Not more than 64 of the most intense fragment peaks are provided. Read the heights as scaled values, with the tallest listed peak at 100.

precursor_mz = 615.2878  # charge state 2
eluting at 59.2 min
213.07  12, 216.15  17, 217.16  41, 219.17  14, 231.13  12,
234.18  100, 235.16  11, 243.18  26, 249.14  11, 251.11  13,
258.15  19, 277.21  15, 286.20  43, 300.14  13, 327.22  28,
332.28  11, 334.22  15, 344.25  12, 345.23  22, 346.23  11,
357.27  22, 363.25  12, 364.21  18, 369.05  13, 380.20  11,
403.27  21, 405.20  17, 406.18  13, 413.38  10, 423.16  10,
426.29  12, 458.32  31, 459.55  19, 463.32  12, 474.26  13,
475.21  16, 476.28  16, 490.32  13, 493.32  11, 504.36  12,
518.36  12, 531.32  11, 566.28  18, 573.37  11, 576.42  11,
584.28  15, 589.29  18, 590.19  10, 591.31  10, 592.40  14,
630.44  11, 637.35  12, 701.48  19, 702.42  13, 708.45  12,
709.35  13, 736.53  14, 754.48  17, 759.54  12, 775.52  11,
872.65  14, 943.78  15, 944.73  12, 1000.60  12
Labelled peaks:
y(2) +TN 234.18
y(3) +E 363.25
y(4) +L 476.28
b(3) +VAD 286.20
b(4) +A 357.27
b(5) +F 504.36
b(7) +SY 754.48
y(2)-H2O 216.15
y(2)-NH3 217.16
y(3)-H2O 345.23
y(4)-H2O 458.32
y(6)-NH3 709.35
b(6)-H2O 573.37
a(3) 258.15
Plausible peptides:
1. VADAFSYLETN (0.99)
Calculated mass: 1228.5612 Da; Error: -0.1 ppm; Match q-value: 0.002; Termini: one end was not made by the enzyme; Stretches of unproven order: V1-D3, S6-Y7, T10-N11

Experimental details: The sample was obtained from Arabidopsis thaliana. The sample: genotype: DCS4 overexpression (Flag tag); treatment: immunoprecipitation bait DCS4 (Flag tag). Protease for the digest: trypsin. Instrument used: Orbitrap Fusion. Fragmentation used: HCD. MS2 resolution: low (0.5 m/z tolerance).